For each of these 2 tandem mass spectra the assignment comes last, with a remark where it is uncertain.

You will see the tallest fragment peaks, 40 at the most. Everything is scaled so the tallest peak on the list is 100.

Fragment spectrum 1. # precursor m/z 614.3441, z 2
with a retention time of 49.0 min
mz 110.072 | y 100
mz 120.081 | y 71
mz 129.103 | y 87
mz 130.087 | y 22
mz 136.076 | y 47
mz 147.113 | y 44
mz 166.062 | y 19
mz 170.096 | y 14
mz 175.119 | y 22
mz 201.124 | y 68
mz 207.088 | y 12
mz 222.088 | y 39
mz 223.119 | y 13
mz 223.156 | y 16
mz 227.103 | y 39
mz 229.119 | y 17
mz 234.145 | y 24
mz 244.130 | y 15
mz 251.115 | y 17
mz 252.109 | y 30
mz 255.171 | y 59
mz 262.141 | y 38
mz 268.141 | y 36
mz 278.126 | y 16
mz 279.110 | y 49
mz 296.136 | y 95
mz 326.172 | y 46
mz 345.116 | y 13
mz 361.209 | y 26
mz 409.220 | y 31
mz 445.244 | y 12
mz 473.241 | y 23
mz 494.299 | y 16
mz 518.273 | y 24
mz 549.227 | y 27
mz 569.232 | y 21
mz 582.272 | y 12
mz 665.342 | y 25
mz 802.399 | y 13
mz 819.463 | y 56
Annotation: 110.072 immonium H; 120.081 immonium F; 129.103 y(1)-H2O; 130.087 y(1)-NH3; 147.113 y(1); 234.145 y(2); 268.141 a(2); 278.126 b(2)-H2O; 296.136 b(2); 326.172 internal PEV; 409.220 b(3); 473.241 internal PEVF; 494.299 y(4); 819.463 y(7)
Ranking:
1) TH[Carbamidomethyl]IPEVFLSK	toss-up
2) [Carbamidomethyl]-THIPEVFLSK	long shot
The fragments leave the site open.
Observed mass: 1226.674 Da

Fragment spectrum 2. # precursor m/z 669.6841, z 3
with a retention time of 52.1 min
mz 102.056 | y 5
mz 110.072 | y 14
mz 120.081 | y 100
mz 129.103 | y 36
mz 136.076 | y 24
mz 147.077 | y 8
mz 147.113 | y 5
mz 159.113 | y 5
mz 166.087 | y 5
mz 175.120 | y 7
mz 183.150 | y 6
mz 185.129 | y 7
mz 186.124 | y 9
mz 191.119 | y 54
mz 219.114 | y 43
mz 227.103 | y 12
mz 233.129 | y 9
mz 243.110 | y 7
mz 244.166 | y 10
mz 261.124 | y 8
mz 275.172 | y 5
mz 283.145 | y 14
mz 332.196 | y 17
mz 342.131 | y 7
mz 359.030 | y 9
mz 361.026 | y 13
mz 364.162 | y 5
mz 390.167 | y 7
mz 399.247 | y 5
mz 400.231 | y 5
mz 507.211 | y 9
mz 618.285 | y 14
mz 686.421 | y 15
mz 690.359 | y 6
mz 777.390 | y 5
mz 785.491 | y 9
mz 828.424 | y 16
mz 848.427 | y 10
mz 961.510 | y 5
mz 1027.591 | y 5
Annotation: 102.056 immonium E; 110.072 immonium H; 120.081 immonium F; 147.077 y(1); 185.129 internal LA; 186.124 internal GK; 191.119 a(2); 219.114 b(2); 227.103 internal PE; 275.172 y(2); 332.196 b(3); 364.162 internal PEH; 618.285 y(6); 690.359 internal PEHVNL; 828.424 y(8)
Ranking:
1) AFLASPEHVNLPINGN[Deamidated]GKQ	toss-up
2) AFLASPEHVNLPIN[Deamidated]GNGKQ	long shot
The fragments leave the site open.
Observed mass: 2006.030 Da

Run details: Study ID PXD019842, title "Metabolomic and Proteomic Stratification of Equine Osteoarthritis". Sample source (organism): Equus caballus. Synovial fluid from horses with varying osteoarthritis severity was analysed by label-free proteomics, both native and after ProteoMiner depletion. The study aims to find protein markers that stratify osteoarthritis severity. The digestion used trypsin. Spectra were acquired on Q Exactive.